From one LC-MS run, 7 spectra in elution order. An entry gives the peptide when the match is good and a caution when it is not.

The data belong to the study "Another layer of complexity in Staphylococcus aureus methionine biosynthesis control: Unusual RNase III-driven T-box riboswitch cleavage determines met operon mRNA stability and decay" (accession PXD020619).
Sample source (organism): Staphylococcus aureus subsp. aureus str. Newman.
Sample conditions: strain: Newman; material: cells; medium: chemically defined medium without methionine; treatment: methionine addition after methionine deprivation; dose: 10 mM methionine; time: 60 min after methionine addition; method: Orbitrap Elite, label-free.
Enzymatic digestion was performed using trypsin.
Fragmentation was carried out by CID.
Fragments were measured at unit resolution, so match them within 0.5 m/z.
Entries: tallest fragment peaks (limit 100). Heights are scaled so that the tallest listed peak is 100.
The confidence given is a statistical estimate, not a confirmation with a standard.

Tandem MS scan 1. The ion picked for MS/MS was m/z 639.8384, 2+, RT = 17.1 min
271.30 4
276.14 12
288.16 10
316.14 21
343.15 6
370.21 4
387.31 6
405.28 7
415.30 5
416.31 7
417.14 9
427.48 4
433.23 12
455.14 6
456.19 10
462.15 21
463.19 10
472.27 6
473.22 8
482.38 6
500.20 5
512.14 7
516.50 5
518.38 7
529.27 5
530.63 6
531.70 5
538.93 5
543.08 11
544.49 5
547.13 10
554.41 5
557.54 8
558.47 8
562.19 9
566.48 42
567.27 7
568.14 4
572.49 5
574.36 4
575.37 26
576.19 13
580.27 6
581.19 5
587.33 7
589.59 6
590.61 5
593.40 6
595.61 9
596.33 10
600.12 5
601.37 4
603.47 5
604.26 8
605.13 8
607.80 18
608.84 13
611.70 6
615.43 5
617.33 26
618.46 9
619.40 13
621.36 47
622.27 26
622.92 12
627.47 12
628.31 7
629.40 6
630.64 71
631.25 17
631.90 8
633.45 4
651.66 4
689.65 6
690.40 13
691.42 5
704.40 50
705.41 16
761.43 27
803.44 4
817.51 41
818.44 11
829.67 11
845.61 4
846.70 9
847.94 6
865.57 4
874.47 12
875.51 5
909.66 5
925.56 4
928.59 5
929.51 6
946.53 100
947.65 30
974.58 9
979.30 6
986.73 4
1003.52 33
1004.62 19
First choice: unidentified

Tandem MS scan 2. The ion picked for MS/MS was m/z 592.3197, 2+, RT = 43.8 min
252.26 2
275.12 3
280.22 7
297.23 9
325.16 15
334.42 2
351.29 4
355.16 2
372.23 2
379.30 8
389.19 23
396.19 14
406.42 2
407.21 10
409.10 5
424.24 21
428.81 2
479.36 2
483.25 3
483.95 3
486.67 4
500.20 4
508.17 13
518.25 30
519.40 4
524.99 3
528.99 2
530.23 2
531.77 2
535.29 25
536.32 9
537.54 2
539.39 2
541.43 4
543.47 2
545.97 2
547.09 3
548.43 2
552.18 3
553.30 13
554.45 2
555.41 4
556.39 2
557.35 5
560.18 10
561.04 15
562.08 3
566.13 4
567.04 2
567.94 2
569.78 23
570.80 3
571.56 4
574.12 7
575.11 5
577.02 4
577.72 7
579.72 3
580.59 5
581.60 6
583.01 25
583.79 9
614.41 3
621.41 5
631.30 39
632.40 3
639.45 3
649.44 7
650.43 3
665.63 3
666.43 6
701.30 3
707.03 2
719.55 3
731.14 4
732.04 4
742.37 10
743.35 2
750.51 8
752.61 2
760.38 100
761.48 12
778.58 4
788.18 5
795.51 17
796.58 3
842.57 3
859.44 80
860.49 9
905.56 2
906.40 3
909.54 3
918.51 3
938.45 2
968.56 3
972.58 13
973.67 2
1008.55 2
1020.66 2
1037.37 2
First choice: (+57.02)-GPIVEIENQK - likely
Fragment assignments: y2 275.12; a3 297.23; b3 325.16; y3 389.19; a4 396.19; b4-NH3 407.21; b4 424.24; y4-H2O 500.20; y4 518.25; y4 isotope 519.40; b5-H2O or y9 2+ 535.29; b5 553.30; b5 isotope 554.45; y5 631.30; y5 isotope 632.40; b6 666.43; y6-H2O 742.37; y6 760.38; y6 isotope 761.48; b7 795.51; b7 isotope 796.58; y7 859.44; y7 isotope 860.49; b8 909.54; y8 972.58; y8 isotope 973.67

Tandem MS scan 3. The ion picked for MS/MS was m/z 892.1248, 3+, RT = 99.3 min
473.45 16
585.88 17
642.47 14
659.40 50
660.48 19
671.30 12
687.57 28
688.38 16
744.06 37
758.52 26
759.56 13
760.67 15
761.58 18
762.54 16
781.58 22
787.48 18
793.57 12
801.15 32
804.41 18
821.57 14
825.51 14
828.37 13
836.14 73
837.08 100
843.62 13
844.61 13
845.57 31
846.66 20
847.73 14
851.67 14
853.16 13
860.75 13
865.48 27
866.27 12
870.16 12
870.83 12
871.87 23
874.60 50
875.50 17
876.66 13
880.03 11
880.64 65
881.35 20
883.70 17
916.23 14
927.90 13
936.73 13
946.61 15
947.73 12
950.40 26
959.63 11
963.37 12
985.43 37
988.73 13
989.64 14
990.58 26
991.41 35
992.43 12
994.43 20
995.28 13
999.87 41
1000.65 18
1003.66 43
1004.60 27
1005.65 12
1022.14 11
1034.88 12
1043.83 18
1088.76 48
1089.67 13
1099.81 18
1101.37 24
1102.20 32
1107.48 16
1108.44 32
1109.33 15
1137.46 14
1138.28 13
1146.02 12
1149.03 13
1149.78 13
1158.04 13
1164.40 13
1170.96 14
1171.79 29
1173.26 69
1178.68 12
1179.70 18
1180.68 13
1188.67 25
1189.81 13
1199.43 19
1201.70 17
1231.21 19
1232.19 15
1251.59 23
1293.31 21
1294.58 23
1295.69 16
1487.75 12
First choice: (+57.02)-GFVVEVDGEKQQLNAGTSVWAAGVR - toss-up
Fragment assignments: y5 473.45; y6 659.40; y6 isotope 660.48; b12 2+ 687.57; b13 2+ 744.06; y7 758.52; y7 isotope 759.56; b14 2+ 801.15; y16 2+ 843.62; y8 845.57; y8 isotope 846.66; y18 2+ 936.73; y9 946.61; y10 1003.66; y10 isotope 1004.60; y20 2+ 1043.83; y21 2+ 1108.44; y12 1188.67; y12 isotope 1189.81

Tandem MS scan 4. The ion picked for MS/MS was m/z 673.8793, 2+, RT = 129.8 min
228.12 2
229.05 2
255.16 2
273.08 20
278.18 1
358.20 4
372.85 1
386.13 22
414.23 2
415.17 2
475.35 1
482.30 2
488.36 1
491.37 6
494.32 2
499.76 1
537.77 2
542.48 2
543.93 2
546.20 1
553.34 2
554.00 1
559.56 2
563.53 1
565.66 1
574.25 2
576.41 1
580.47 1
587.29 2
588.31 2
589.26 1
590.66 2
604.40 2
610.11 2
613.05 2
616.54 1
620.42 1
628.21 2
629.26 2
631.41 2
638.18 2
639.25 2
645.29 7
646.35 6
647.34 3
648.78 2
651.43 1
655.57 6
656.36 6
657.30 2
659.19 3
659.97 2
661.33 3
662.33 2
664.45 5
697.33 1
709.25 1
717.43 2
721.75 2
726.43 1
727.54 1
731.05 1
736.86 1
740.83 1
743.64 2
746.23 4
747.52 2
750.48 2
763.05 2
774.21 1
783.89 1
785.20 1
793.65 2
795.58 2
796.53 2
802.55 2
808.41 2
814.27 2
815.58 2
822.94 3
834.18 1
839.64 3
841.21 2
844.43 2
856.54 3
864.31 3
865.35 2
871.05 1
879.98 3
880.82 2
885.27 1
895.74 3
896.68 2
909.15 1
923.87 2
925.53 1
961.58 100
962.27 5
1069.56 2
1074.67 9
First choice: (+57.02)-TNIPFLINVMK - likely
Fragment assignments: b2 273.08; a3 358.20; b3 386.13; y4 491.37; y5 604.40; b7 856.54; y8 961.58; y9 1074.67

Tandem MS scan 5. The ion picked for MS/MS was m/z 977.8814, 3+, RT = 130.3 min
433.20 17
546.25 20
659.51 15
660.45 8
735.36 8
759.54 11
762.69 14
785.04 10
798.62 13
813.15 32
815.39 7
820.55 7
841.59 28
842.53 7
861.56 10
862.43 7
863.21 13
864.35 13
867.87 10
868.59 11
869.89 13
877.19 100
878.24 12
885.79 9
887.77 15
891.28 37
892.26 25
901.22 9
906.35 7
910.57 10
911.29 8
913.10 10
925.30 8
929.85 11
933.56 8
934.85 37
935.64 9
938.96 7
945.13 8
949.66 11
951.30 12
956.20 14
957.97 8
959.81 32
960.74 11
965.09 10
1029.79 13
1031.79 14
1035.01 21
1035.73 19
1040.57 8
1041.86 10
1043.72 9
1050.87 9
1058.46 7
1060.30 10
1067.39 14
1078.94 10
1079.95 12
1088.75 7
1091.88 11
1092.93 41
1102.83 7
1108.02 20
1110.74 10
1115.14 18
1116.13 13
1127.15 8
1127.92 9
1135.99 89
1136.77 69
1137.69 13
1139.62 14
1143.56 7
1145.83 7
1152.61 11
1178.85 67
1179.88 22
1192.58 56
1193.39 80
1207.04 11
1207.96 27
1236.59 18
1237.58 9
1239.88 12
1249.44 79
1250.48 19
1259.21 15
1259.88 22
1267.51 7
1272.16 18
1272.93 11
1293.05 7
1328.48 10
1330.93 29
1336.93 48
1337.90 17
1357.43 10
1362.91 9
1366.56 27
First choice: VDKHSTGGVGDTTTLVLAPLVAAVDVPVAK as its M+1 isotope - very likely
Fragment assignments: b16 2+ 785.04; y8 798.62; b17 2+ 841.59; b18 2+ 877.19; y28 3+ 906.35; b21 2+ 1031.79; b22 2+ 1067.39; b23 2+ 1102.83; y12 1178.85; y12 isotope 1179.88; b26 2+ 1259.21; b28 2+ 1357.43; y14 1362.91

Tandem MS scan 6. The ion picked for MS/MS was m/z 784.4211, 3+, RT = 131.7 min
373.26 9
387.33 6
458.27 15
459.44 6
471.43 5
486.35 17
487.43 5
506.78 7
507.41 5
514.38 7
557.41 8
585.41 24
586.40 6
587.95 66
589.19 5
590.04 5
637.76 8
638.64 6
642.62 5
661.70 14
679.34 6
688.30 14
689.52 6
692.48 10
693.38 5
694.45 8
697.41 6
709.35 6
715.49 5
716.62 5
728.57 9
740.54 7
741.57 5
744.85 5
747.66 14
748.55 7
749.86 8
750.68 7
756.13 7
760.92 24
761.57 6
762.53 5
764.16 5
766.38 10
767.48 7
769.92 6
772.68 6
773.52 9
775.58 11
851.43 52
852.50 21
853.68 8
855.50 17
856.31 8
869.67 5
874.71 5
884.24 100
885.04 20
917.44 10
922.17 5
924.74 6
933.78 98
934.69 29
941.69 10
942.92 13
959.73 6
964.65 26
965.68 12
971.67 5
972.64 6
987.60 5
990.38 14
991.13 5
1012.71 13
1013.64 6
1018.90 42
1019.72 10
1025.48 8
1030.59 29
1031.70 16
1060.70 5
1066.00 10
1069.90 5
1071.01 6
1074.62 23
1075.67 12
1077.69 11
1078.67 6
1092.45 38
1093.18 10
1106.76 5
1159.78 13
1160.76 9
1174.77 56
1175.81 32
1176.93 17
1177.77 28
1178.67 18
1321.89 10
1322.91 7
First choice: unidentified

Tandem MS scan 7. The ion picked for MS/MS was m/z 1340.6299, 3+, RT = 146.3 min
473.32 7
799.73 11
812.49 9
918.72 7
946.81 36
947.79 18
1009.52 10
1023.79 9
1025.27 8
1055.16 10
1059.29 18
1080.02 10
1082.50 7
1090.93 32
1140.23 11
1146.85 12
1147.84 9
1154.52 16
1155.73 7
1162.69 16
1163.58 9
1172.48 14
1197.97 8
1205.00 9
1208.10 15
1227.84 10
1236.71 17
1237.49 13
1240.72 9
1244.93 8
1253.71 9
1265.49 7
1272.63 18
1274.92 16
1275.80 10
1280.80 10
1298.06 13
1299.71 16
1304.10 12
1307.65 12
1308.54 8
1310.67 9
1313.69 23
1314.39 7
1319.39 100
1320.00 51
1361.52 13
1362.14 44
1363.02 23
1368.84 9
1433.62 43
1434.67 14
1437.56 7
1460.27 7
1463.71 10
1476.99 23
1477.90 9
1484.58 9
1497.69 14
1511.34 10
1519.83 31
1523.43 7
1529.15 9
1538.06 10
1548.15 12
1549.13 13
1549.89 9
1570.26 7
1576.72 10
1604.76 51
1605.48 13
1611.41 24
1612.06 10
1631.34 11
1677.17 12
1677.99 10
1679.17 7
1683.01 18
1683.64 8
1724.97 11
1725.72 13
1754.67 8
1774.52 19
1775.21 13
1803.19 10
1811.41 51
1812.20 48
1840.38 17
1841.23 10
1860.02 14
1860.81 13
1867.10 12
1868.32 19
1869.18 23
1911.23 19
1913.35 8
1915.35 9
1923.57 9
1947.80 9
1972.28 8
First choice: HM(+15.99)NPC(+57.02)GVGIGDTIEQAFQ(+0.98)HAYEADSQSIFGGIVALNR - likely or HM(+15.99)NPC(+57.02)GVGIGDTIEQ(+0.98)AFQHAYEADSQSIFGGIVALNR - long shot or HM(+15.99)NPC(+57.02)GVGIGDTIEQAFQHAYEADSQ(+0.98)SIFGGIVALNR - long shot
The fragments leave the site open.
Fragment assignments, assuming the first: y4 473.32; y8 799.73; b7 812.49; y9 946.81; y9 isotope 947.79; b20 2+ 1090.93; y11 1146.85; y11 isotope 1147.84; y21 2+ 1162.69; b35 3+ 1244.93; b23 2+ 1272.63; y12 1274.92; y12 isotope 1275.80; y13 1362.14; y13 isotope 1363.02; b13 1368.84; y26 2+ 1433.62; y14 1476.99; y14 isotope 1477.90; b14 1497.69; y28 2+ 1519.83; b28 2+ 1538.06; y15 1548.15; y15 isotope 1549.13; y29 2+ 1576.72; y30 2+ 1604.76; b29 2+ 1611.41; y16 1677.17; y16 isotope 1677.99; y32 2+ 1683.01; b32 2+ 1724.97; b33 2+ 1774.52; y34 2+ 1811.41; y17 1840.38; y17 isotope 1841.23; y18 1911.23; b36 2+ 1923.57